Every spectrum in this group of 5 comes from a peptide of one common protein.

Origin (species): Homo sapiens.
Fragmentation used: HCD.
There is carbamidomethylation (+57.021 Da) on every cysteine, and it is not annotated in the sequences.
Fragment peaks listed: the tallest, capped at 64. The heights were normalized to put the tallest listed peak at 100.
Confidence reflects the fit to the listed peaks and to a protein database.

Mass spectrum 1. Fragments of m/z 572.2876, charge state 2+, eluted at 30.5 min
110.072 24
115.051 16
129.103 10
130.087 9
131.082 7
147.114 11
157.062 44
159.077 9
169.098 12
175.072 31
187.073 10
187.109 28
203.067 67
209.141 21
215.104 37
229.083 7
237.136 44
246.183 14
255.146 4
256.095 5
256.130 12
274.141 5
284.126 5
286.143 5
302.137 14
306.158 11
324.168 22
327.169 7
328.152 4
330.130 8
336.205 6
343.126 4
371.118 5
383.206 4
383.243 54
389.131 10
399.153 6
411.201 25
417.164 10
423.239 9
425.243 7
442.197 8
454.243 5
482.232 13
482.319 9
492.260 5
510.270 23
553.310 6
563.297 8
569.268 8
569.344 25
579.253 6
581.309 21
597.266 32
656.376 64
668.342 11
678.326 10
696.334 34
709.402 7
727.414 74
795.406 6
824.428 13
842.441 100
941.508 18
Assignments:
- 147.114: y(1) +K
- 246.183: y(2) +V
- 383.243: y(3) +H
- 569.344: y(5) +SV
- 656.376: y(6) +S
- 727.414: y(7) +A
- 842.441: y(8) +D
- 941.508: y(9) +V
- 203.067: b(2) +SD
- 302.137: b(3) +V
- 417.164: b(4) +D
- 129.103: y(1)-H2O
- 130.087: y(1)-NH3
- 709.402: y(7)-H2O
- 824.428: y(8)-H2O
- 284.126: b(3)-H2O
- 399.153: b(4)-H2O
- 175.072: a(2)
- 274.141: a(3)
- 131.082: int AS-CO
- 159.077: int AS
- 169.098: int SV-H2O
- 187.073: int DA
- 187.109: int SV
- 209.141: int VH-CO
- 215.104: int DV
- 237.136: int VH
- 286.143: int VDA
- 306.158: int SVH-H2O
- 324.168: int SVH
- 330.130: int DVD
- 336.205: int VHV
- 411.201: int SSVH
- 423.239: int SVHV
- 110.072: imm(H)
Shortlist:
1. SDVDASSVHVK (99%)

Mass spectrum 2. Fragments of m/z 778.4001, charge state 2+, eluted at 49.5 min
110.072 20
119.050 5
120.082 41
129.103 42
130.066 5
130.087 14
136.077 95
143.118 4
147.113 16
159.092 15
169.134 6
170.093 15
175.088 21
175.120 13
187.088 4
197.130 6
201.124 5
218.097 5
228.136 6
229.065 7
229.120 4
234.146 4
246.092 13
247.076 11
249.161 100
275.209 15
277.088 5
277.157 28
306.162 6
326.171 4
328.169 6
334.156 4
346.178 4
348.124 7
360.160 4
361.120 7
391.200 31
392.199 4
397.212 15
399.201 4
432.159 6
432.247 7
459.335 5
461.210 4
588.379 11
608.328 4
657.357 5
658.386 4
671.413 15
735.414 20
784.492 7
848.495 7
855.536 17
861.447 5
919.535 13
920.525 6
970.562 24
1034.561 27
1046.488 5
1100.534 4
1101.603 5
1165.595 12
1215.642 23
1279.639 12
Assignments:
- 147.113: y(1) +K
- 275.209: y(2) +K
- 459.335: y(4) +AI
- 588.379: y(5) +E
- 735.414: y(6) +M[Oxidation]
- 848.495: y(7) +I
- 919.535: y(8) +A
- 1034.561: y(9) +D
- 1165.595: y(10) +M
- 1279.639: y(11) +N
- 277.157: b(2) +YL
- 391.200: b(3) +N
- 129.103: y(1)-H2O
- 130.087: y(1)-NH3
- 671.413: y(6)-CH4SO
- 784.492: y(7)-CH4SO
- 855.536: y(8)-CH4SO
- 970.562: y(9)-CH4SO
- 1101.603: y(10)-CH4SO
- 1215.642: y(11)-CH4SO
- 249.161: a(2)
- 218.097: int NM-CO
- 228.136: int LN
- 246.092: int NM
- 247.076: int MD
- 277.088: int M[Oxidation]E
- 348.124: int M[Oxidation]EA
- 361.120: int NMD
- 432.159: int NMDA
- 461.210: int AIM[Oxidation]E
- 136.077: imm(Y)
Shortlist:
1. YLNMDAIM[Oxidation]EAIKK (99%)

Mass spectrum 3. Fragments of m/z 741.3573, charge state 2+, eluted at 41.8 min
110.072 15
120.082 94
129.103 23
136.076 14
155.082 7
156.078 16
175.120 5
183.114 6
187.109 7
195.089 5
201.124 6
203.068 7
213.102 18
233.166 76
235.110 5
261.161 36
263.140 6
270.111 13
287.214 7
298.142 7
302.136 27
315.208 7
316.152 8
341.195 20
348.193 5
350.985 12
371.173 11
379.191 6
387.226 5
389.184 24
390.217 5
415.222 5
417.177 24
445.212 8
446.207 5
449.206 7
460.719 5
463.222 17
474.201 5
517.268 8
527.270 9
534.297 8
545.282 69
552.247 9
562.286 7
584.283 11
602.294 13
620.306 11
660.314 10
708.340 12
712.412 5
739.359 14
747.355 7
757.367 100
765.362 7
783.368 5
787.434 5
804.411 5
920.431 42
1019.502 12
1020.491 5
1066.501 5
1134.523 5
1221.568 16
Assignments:
- 156.078: y(1) +H
- 213.102: y(2) +G
- 341.195: y(3) +K
- 545.282: y(5) +GF
- 660.314: y(6) +D
- 757.367: y(7) +P
- 379.191: y(7)²⁺
- 920.431: y(8) +Y
- 460.719: y(8)²⁺
- 1019.502: y(9) +V
- 1134.523: y(10) +D
- 1221.568: y(11) +S
- 261.161: b(2) +FL
- 348.193: b(3) +S
- 463.222: b(4) +D
- 562.286: b(5) +V
- 195.089: y(2)-H2O
- 739.359: y(7)-H2O
- 445.212: b(4)-H2O
- 233.166: a(2)
- 534.297: a(5)
- 183.114: int LS-H2O
- 201.124: int LS
- 203.068: int SD
- 263.140: int VY
- 270.111: int PDG
- 298.142: int LSD-H2O
- 302.136: int SDV
- 316.152: int LSD
- 390.217: int GFKG
- 415.222: int LSDV
- 417.177: int PDGF
- 602.294: int PDGFKG
- 110.072: imm(H)
- 120.082: imm(F)
- 136.076: imm(Y)
Shortlist:
1. FLSDVYPDGFKGH (99%)

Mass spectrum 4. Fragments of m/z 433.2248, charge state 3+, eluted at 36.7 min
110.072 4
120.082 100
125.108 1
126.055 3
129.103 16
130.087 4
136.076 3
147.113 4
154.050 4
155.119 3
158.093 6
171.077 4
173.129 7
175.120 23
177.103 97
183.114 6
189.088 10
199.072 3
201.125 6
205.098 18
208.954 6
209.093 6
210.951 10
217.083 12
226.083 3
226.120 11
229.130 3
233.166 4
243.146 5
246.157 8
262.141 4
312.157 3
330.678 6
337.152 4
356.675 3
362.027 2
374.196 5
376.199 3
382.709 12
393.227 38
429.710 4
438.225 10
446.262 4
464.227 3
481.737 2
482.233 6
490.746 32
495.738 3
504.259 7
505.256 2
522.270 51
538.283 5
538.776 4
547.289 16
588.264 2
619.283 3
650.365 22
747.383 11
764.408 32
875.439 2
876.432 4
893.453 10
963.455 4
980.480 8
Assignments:
- 175.120: y(1) +R
- 246.157: y(2) +A
- 393.227: y(3) +F
- 522.270: y(4) +E
- 650.365: y(5) +K
- 764.408: y(6) +N
- 382.709: y(6)²⁺
- 893.453: y(7) +E
- 980.480: y(8) +S
- 490.746: y(8)²⁺
- 547.289: y(9)²⁺ +L
- 205.098: b(2) +GF
- 158.093: y(1)-NH3
- 229.130: y(2)-NH3
- 376.199: y(3)-NH3
- 504.259: y(4)-H2O
- 747.383: y(6)-NH3
- 374.196: y(6)-NH3²⁺
- 875.439: y(7)-H2O
- 876.432: y(7)-NH3
- 438.225: y(7)-H2O²⁺
- 963.455: y(8)-NH3
- 481.737: y(8)-H2O²⁺
- 482.233: y(8)-NH3²⁺
- 538.283: y(9)-H2O²⁺
- 538.776: y(9)-NH3²⁺
- 177.103: a(2)
- 173.129: int LS-CO
- 183.114: int LS-H2O
- 189.088: int SE-CO
- 199.072: int SE-H2O
- 201.125: int LS
- 217.083: int SE
- 243.146: int NK
- 120.082: imm(F)
Shortlist:
1. GFLSENKEFAR (99%)

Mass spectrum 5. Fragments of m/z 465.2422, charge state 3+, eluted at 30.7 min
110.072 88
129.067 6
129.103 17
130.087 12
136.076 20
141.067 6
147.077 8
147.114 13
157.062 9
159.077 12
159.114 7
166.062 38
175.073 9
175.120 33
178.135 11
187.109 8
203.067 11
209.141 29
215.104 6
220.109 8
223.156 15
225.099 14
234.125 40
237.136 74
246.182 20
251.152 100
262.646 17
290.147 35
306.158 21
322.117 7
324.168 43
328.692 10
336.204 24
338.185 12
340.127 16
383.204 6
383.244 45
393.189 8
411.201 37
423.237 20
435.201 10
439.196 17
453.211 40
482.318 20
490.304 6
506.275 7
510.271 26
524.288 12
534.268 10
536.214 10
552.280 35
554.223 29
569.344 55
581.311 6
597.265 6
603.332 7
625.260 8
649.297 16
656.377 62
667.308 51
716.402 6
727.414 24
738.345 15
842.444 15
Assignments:
- 147.114: y(1) +K
- 246.182: y(2) +V
- 383.244: y(3) +H
- 569.344: y(5) +SV
- 656.377: y(6) +S
- 328.692: y(6)²⁺
- 727.414: y(7) +A
- 842.444: y(8) +D
- 251.152: b(2) +IH
- 338.185: b(3) +S
- 453.211: b(4) +D
- 552.280: b(5) +V
- 667.308: b(6) +D
- 738.345: b(7) +A
- 129.103: y(1)-H2O
- 130.087: y(1)-NH3
- 435.201: b(4)-H2O
- 534.268: b(5)-H2O
- 649.297: b(6)-H2O
- 223.156: a(2)
- 524.288: a(5)
- 141.067: int AS-H2O
- 147.077: int SS-CO
- 157.062: int SS-H2O
- 159.077: int AS
- 159.114: int SV-CO
- 175.073: int SS
- 187.109: int SV
- 203.067: int SD
- 209.141: int VH-CO
- 215.104: int DV
- 225.099: int HS
- 237.136: int VH
- 306.158: int SVH-H2O
- 322.117: int HSD-H2O
- 324.168: int SVH
- 336.204: int VHV
- 340.127: int HSD
- 411.201: int SSVH
- 423.237: int SVHV
- 439.196: int HSDV
- 110.072: imm(H)
Shortlist:
1. IHSDVDASSVHVK (99%)

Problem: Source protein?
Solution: Propionyl-CoA carboxylase alpha chain, mitochondrial (PCCA, P05165).

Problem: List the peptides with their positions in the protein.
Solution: IHSDVDASSVHVK (92-104), SDVDASSVHVK (94-104), YLNMDAIMEAIKK (121-133), GFLSENKEFAR (144-154), FLSDVYPDGFKGH (503-515).

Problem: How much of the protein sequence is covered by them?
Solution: Coverage 7% (50/728 residues).